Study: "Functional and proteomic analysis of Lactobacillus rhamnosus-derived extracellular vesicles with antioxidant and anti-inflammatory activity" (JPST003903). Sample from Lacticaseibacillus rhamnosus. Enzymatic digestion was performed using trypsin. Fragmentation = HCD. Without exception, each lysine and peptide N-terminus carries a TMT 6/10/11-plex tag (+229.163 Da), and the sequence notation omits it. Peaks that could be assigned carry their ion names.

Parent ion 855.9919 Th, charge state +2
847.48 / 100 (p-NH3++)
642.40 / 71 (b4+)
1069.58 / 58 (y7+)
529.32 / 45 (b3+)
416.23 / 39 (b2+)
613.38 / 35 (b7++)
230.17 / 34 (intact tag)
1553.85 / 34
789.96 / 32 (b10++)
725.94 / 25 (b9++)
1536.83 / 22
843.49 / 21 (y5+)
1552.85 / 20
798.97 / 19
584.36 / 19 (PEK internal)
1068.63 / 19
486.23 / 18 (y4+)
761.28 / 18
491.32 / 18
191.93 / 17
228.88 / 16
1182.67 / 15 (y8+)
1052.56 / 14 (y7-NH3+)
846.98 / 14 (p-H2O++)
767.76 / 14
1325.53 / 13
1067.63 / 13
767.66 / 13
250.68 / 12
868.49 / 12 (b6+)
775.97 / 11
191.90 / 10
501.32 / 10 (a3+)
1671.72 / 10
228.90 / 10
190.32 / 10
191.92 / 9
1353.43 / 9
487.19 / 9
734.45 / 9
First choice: GEILPEKPQQN, 99%
Molecular formula: C70[13C]8H129N17[15N]2O23
Precursor error: -1.5 ppm
Backbone bonds with an ion: 7 of 10
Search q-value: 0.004
Protein: Small ribosomal subunit protein uS3 (rpsC, A0A0E3CPD9)
Protein positions: 204-214
Neutral mass: 1709.969 Da
Order not shown by the fragments: G1-E2, P5-E6, P8-Q9